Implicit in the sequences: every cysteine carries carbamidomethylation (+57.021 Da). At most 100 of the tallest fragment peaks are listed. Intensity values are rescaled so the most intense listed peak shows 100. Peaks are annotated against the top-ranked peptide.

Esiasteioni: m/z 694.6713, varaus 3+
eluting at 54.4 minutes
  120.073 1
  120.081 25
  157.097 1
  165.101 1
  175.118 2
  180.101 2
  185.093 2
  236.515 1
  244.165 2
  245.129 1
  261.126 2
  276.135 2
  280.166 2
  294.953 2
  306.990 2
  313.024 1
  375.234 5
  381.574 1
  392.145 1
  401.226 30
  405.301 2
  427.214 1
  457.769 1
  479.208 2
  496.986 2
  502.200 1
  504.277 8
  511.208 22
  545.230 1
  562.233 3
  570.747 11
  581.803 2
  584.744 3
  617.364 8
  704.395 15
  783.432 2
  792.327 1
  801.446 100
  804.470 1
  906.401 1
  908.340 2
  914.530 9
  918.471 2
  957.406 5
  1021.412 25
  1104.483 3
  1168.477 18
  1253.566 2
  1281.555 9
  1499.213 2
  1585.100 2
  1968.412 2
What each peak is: 120.081 -> imm(F) | 157.097 -> int(PS-CO) | 175.118 -> y1 | 185.093 -> int(PS) | 261.126 -> b2 | 375.234 -> y3 | 401.226 -> y7²⁺ | 457.769 -> y8²⁺ | 502.200 -> b8-H2O²⁺ | 504.277 -> y4 | 511.208 -> b8²⁺ | 584.744 -> b9²⁺ | 617.364 -> y5 | 704.395 -> y6 | 783.432 -> y7-H2O | 792.327 -> b6 | 801.446 -> y7 | 914.530 -> y8 | 957.406 -> b8-CH4SO | 1021.412 -> b8 | 1104.483 -> b9-CH4SO | 1168.477 -> b9 | 1253.566 -> a10 | 1281.555 -> b10
Suggested sequence: IM[Oxidation]DRMENDFLPSLELSR
Estimated confidence: 0.80
Close rivals: IMDRM[Oxidation]ENDFLPSLELSR, 0.15
Positional isomers that this scan does not fully resolve.
From protein: Inositol polyphosphate 5-phosphatase OCRL (OCRL, Q01968) | Protein positions: 553-569 | Organism: Homo sapiens

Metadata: The sample under study is from Homo sapiens. The digest was prepared with trypsin. Acquired with HCD fragmentation.